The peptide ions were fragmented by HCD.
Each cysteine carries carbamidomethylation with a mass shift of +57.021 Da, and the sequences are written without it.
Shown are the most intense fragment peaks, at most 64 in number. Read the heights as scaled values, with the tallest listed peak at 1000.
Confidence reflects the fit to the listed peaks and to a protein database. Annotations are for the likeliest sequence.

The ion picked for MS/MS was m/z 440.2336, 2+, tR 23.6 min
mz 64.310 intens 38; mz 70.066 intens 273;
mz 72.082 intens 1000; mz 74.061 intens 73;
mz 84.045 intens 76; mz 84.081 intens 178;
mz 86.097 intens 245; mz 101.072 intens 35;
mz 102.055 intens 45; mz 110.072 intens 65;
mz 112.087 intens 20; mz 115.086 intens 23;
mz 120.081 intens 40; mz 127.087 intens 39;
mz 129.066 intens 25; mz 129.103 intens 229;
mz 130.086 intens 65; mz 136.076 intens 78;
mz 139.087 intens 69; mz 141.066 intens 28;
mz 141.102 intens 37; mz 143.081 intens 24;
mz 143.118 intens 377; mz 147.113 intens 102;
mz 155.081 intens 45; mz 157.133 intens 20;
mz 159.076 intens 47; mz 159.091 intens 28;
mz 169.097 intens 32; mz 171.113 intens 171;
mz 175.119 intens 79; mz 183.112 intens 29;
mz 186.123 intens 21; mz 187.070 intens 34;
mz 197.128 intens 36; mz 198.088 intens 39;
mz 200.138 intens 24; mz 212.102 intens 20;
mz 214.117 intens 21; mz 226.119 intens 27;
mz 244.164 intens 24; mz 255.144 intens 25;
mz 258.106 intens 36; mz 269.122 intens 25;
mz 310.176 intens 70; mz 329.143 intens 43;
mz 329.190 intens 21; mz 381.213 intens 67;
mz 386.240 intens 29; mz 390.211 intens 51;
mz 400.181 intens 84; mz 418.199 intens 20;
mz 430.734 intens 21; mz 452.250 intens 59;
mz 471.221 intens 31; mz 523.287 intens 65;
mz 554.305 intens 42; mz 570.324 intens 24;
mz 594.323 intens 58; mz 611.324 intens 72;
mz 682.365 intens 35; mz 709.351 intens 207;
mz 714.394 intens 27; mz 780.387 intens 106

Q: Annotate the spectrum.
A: 72.082: immonium V; 84.081: immonium K-NH3; 115.086: internal AA-CO; 129.103: y1-H2O; 130.086: y1-NH3; 136.076: immonium Y; 143.081: internal AA; 143.118: a2; 147.113: y1; 159.076: internal AD-CO; 171.113: b2; 187.070: internal AD; 214.117: internal AAA; 258.106: internal ADA; 310.176: y2; 329.143: internal ADAA; 381.213: y3; 452.250: y4; 523.287: y5; 594.323: y6; 709.351: y7; 780.387: y8

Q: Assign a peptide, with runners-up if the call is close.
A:
1. VADAAAAYK [confident, 99%]

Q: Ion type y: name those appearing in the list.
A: y1, y2, y3, y4, y5, y6, y7 and y8.

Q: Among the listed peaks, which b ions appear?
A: b2.

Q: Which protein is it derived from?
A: Elastin (ELN, P15502), residues 96 to 104.